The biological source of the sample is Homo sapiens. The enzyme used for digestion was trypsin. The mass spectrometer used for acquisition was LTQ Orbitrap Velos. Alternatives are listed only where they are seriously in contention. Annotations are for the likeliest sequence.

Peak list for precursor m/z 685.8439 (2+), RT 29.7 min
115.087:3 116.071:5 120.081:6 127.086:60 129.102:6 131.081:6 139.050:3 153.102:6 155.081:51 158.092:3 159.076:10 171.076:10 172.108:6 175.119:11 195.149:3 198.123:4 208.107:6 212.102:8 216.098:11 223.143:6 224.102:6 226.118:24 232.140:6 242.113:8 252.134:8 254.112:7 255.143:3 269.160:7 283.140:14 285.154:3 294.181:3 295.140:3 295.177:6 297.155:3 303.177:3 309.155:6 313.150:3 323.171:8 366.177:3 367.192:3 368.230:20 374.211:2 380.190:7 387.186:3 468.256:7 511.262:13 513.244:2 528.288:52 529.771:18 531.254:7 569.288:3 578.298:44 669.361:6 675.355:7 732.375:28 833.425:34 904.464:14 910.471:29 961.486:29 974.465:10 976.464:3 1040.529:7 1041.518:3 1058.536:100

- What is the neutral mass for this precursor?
  From (m/z − 1.00728) × 2 we get 1369.673 Da.

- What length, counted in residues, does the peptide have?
  Residues: 16.

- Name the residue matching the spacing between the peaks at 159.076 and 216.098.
  That is a gap of 57.022, so it matches glycine (G) (residue mass 57.021).

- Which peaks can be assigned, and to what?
  120.081 -> imm. F, 127.086 -> int(GP-CO), 131.081 -> a2, 155.081 -> int(GP), 158.092 -> y1-NH3, 159.076 -> b2, 175.119 -> y1, 216.098 -> b3, 226.118 -> int(AGP), 232.140 -> y2, 252.134 -> int(GPP), 285.154 -> a4, 295.140 -> b4-H2O, 297.155 -> int(PGAA), 303.177 -> y3, 309.155 -> int(GPPG), 313.150 -> b4, 323.171 -> int(AGPP), 374.211 -> y4, 511.262 -> y6-NH3, 528.288 -> y6, 529.771 -> y12++, 531.254 -> int(PGATGF), 569.288 -> y13-H2O++, 578.298 -> y13++, 675.355 -> y7, 732.375 -> y8, 833.425 -> y9, 904.464 -> y10, 961.486 -> y11, 1040.529 -> y12-H2O, 1041.518 -> y12-NH3, 1058.536 -> y12

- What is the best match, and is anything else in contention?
  SAGPPGATGFPGAAGR, confident

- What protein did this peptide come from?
  Collagen alpha-1(I) chain (COL1A1, P02452), residues 867 to 882.

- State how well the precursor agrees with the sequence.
  From the calculated m/z, 685.8442, an error of -0.4 ppm follows.